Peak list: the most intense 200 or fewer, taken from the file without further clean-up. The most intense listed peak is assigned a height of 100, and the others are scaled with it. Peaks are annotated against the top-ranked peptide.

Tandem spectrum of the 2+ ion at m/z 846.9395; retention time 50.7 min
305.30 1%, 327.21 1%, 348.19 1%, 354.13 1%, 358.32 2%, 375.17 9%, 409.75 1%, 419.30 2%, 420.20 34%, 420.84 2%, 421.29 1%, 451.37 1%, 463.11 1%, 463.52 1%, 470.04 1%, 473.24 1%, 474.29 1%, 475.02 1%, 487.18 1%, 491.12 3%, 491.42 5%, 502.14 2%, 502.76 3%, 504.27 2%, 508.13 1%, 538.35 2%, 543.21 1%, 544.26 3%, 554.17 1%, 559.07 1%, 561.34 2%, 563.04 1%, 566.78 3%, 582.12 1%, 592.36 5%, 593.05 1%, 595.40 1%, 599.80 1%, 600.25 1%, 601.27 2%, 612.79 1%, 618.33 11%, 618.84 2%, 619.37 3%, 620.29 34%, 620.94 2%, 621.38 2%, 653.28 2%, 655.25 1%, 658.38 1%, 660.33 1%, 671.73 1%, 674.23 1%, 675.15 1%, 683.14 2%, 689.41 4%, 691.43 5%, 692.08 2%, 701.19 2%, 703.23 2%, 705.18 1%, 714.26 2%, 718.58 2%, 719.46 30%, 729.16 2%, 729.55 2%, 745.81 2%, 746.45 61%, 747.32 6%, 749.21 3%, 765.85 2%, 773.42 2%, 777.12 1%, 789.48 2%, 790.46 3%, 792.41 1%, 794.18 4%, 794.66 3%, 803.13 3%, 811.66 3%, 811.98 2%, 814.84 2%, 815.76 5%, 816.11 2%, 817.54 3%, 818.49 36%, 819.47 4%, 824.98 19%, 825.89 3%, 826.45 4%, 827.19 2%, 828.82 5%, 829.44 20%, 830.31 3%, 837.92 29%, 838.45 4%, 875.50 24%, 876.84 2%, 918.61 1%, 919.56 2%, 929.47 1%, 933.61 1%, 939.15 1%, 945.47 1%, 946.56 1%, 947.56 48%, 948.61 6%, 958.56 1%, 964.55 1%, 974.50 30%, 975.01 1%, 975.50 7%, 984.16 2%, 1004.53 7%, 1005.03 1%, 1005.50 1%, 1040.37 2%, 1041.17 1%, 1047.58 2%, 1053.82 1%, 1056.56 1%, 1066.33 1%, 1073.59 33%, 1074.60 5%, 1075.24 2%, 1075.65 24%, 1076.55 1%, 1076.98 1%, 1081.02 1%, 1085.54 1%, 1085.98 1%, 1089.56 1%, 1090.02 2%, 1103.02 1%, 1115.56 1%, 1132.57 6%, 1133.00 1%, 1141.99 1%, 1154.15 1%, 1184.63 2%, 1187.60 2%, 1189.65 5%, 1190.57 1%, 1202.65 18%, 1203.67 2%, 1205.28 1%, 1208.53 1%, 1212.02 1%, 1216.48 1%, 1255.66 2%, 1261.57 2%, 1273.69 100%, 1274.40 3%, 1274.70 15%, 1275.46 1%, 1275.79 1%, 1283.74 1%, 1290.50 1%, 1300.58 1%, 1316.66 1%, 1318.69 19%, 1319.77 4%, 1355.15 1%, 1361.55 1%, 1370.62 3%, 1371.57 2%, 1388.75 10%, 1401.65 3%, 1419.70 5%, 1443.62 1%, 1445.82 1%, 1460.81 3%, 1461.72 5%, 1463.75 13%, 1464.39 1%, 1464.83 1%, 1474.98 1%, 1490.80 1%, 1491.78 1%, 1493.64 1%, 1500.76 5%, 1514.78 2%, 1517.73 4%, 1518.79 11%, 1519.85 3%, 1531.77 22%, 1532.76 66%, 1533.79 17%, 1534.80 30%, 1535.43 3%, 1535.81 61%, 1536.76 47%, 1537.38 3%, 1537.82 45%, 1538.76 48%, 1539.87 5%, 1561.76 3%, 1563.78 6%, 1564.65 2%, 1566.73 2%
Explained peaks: 375.17: y_3; 618.33: y_6; 689.41: y_7; 746.45: y_8; 875.50: y_9; 974.50: y_10; 1073.59: y_11; 1202.65: y_12; 1273.69: y_13; 420.20: b_1; 491.42: b_2; 620.29: b_3; 719.46: b_4; 818.49: b_5; 947.56: b_6; 1004.53: b_7; 1075.65: b_8; 1132.57: b_9; 1189.65: b_10; 1318.69: b_11; 1419.70: b_12; 1518.79: b_13; 544.26: y_5-NH3; 1401.65: b_12-H2O; 1500.76: b_13-H2O; 592.36: a_3; 691.43: a_4; 790.46: a_5; 919.56: a_6; 1047.58: a_8; 837.92: prec-H2O++; 747.32: y_8 iso1; 819.47: b_5 iso1; 948.61: b_6 iso1; 1074.60: y_11 iso1; 1076.55: b_8 iso1; 1190.57: b_10 iso1; 1203.67: y_12 iso1; 1319.77: b_11 iso1; 1519.85: b_13 iso1
Possible sequences:
1) [TMTpro]-DAEVVEGAGGETVR - firm
Mods: a TMTpro tag on the N-terminus | Elemental formula: C64[13C]7H118N18[15N]2O27 | Calculated monoisotopic mass: 1691.8651 Da | Source protein: Molecular chaperone Hsp90 (KY5_3622c, A0A291QA26) | Protein positions: 448-461

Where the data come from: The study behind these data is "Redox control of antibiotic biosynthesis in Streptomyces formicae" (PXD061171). The sample originates from Streptomyces formicae. Sample details: material: whole-cell biomass; medium: SFM agar; time: 5 days growth. The peptides come from proteins digested with trypsin. Instrument: Orbitrap Eclipse; fragmentation: CID. Low-resolution MS/MS; allow 0.5 m/z on fragment masses.